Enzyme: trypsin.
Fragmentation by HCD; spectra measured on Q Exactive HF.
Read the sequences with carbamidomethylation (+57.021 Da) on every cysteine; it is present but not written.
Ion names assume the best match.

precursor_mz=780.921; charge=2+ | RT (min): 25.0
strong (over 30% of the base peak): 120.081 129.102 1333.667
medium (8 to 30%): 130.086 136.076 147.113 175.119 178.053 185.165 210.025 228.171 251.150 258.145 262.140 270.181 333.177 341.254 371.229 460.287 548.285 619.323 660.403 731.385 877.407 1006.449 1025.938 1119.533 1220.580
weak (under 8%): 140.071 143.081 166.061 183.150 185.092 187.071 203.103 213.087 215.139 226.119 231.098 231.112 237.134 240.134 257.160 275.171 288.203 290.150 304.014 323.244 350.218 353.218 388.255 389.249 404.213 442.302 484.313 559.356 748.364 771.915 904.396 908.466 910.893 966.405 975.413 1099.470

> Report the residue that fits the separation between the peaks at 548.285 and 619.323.
For a gap of 71.038, the match is alanine (A), with residue mass 71.037.

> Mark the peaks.
y1-H2O+ at 129.102, y11+ at 1333.667, y10+ at 1220.580, b2+ at 228.171, y1+ at 147.113, y8+ at 1006.449, y9+ at 1119.533, b3+ at 341.254, y1-NH3+ at 130.086, y7+ at 877.407, y12++ at 731.385, y5+ at 619.323, y4+ at 548.285, y3-NH3+ at 371.229, y2-NH3+ at 258.145, b3-H2O+ at 323.244, y6+ at 748.364, y2+ at 275.171, y3+ at 388.255, p-H2O++ at 771.915, y2-H2O+ at 257.160, b4+ at 442.302

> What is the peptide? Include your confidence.
VKLTLEEEACLQK (prob. 99%)